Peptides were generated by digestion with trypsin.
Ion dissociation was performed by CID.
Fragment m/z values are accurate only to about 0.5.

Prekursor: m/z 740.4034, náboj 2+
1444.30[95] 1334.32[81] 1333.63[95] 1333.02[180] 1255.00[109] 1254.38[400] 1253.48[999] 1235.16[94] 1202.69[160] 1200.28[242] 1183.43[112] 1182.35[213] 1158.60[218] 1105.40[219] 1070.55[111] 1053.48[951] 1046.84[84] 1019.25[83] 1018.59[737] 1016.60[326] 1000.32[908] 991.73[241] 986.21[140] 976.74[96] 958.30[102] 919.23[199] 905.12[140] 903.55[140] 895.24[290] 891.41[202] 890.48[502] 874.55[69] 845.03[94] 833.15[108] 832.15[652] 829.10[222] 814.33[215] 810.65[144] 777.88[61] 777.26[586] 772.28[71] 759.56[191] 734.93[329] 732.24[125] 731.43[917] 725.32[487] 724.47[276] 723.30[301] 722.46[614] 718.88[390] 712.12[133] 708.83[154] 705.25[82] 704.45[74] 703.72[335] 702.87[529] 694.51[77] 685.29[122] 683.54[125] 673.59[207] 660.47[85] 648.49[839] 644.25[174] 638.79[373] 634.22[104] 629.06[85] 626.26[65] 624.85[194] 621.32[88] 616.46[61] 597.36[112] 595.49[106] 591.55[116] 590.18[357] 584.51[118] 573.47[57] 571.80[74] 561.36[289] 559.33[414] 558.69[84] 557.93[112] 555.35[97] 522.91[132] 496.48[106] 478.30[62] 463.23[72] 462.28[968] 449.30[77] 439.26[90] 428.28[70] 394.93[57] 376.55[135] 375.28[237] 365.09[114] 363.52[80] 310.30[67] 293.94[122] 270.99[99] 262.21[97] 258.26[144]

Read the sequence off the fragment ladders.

The 2+ precursor at m/z 740.4034 corresponds to a neutral mass of 1478.792 Da.

y series read C-terminus first; origin at water plus a proton (19.018):
y2 262.21: +243.19 = a gap, perhaps D + K/Q, or E + N, or G + W, or R + S
y3 375.28: +113.07 = L/I
y4 462.28: +87.00 = S
y5 561.36: +99.08 = V
y6 648.49: +87.13 = S
y7 777.26: +128.77 = E
y8 890.48: +113.22 = L/I
y9 1053.48: +163.00 = Y
y11 1253.48: +200.00 = a gap, perhaps A + E, or C + P, or L/I + S, or T + V
Subtracting the last y ion from MH+: 226.32 = a gap, perhaps E + P, or L/I + L/I

b series, read from the N-terminus, beginning at a proton (1.007):
b 590.18: +589.17 = an unresolved gap
b 1018.59: +428.41 = an unresolved gap
b 1105.40: +86.81 = S
b 1333.63: +228.23 = a gap, perhaps D + L/I, or E + V, or M + P, or N + N
The gap from the last b ion to the whole peptide (MH+, less water) is 128.16, which corresponds to K/Q

Given the precursor mass, the b ion at 1333.63 and the y ion at 262.21 break bonds that are 115.03 apart: D

Putting the steps together: <gap 226.32><gap 200.00>YLESVSLD(K/Q). This is not a full sequence. Any L could be I.

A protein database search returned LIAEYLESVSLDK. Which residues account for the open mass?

226.32 = LI (calculated 226.168)
200.00 = AE (calculated 200.080)
The peptide's calculated mass is 1478.787 Da.

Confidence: 99%
Peak labels: y2 at 262.21, y3 at 375.28, y4 at 462.28, y4 isotope at 463.23, y5 at 561.36, b5 at 590.18, y6 at 648.49, parent-H2O^2 at 731.43, y7 at 777.26, b7-H2O at 814.33, y8 at 890.48, y8 isotope at 891.41, b9 at 1018.59, y9 at 1053.48, b10 at 1105.40, y11 at 1253.48, y11 isotope at 1254.38, b12 at 1333.63